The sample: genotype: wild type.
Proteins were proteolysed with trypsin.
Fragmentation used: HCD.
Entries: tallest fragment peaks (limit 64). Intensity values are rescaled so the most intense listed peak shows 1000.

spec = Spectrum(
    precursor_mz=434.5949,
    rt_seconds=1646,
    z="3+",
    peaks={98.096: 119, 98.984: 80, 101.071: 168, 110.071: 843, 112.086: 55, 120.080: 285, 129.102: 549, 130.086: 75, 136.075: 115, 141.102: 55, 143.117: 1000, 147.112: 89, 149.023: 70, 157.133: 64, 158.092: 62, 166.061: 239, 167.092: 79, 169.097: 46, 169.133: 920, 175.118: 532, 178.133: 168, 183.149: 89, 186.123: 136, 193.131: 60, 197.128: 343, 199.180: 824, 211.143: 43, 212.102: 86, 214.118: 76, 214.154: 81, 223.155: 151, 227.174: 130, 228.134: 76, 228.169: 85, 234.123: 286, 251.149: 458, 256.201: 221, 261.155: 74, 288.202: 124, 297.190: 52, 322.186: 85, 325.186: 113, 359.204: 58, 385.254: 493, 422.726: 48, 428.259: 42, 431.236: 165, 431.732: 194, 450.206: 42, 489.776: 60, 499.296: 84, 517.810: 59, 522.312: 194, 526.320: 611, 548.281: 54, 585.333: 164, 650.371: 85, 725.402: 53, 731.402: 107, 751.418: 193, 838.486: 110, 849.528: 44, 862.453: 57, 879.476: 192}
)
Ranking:
  LIPVQTQHPIR	99%
Calculated mass: 1300.7616 Da
Share of listed intensity explained: 37%
Cleavages seen: 9 of 10
Specificity: one end was not made by the enzyme
Stretches of unproven order: none
Fragment matches: y1 at 175.118, y2 at 288.202, y3 at 385.254, y3^2 at 193.131, y4 at 522.312, y5 at 650.371, y6 at 751.418, y7 at 879.476, y8^2 at 489.776, y9^3 at 359.204, b2 at 227.174, y1-17 at 158.092, y7-17 at 862.453, y7-18^2 at 431.236, y7-17^2 at 431.732, a2 at 199.180, int. PVQ at 325.186, imm Q at 101.071, imm H at 110.071, imm R-17 at 112.086